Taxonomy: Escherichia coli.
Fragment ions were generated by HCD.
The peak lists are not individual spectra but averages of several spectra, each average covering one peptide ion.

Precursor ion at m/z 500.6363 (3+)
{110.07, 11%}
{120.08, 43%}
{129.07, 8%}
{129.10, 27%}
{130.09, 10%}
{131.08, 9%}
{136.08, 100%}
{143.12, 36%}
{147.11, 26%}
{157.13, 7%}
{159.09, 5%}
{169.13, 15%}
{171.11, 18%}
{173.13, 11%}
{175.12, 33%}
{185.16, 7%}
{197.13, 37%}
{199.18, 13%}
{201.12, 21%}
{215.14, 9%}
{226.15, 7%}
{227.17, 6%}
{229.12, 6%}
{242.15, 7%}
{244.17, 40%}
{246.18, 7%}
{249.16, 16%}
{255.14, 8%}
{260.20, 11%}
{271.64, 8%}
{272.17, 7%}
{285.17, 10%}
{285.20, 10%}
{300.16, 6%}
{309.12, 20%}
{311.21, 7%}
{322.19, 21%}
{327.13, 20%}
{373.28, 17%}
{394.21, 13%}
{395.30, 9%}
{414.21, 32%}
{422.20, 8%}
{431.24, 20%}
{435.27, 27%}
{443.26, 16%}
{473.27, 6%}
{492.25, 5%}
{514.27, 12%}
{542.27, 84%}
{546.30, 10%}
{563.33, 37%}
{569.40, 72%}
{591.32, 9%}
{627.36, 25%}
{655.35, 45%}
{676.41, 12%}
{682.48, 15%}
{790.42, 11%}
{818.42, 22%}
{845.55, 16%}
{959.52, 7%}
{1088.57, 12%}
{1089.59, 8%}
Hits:
- RGAEQIYIPVLIK [very high]
PTMs: none
Formula: C70H118N18O18
Explained intensity: 46%
Protein match: Tryptophanase (tnaA, P0A853)
Organism: Escherichia coli
Annotation: {"129.10": "y1-H2O", "130.09": "y1-NH3", "136.08": "Y immonium", "147.11": "y1", "260.20": "y2", "271.64": "b5++", "285.17": "b3", "285.20": "y5++", "373.28": "y3", "414.21": "b4", "473.27": "internal YIPV", "514.27": "a5", "542.27": "b5", "569.40": "y5", "627.36": "a6", "655.35": "b6", "682.48": "y6", "790.42": "a7", "818.42": "b7", "845.55": "y7"}